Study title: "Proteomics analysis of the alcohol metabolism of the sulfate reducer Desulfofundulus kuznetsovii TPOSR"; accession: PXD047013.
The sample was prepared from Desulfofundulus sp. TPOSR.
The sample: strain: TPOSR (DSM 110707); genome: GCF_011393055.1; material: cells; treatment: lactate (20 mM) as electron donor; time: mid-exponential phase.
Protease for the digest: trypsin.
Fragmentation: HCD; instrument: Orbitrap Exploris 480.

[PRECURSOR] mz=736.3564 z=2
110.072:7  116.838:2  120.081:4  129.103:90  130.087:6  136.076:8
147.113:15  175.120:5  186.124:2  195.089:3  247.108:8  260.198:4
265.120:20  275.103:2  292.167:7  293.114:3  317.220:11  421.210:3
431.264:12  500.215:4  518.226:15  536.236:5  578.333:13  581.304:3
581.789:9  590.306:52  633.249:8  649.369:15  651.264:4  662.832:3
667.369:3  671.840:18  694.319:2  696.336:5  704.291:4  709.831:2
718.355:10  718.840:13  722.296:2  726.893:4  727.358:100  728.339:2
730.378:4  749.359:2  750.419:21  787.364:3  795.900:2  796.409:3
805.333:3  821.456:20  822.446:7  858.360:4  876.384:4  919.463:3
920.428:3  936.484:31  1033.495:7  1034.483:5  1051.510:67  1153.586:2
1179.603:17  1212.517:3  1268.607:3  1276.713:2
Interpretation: EYKDDATAFNGLK
P(correct): 0.99
Other candidates: nothing close
Mass error: -0.6 ppm; Intensity explained: 85%; Cleavages seen: 12 of 12; Precursor neutral mass: 1470.698 Da; Stretches of unproven order: none
Fragment ions:
m/z 120.081: Imm-F
m/z 129.103: y1-H2O
m/z 130.087: y1-NH3
m/z 136.076: Imm-Y
m/z 147.113: y1
m/z 260.198: y2
m/z 265.120: a2
m/z 275.103: b2-H2O
m/z 292.167: int. YK
m/z 293.114: b2
m/z 317.220: y3
m/z 421.210: b3
m/z 431.264: y4
m/z 518.226: b4-H2O
m/z 536.236: b4
m/z 578.333: y5
m/z 581.304: y11-H2O++
m/z 581.789: y11-NH3++
m/z 590.306: y11++
m/z 633.249: b5-H2O
m/z 649.369: y6
m/z 651.264: b5
m/z 662.832: y12-H2O++
m/z 671.840: y12++
m/z 704.291: b6-H2O
m/z 722.296: b6
m/z 727.358: p-H2O++
m/z 750.419: y7
m/z 805.333: b7-H2O
m/z 821.456: y8
m/z 876.384: b8-H2O
m/z 919.463: y9-NH3
m/z 936.484: y9
m/z 1033.495: y10-H2O
m/z 1034.483: y10-NH3
m/z 1051.510: y10
m/z 1179.603: y11
m/z 1212.517: b11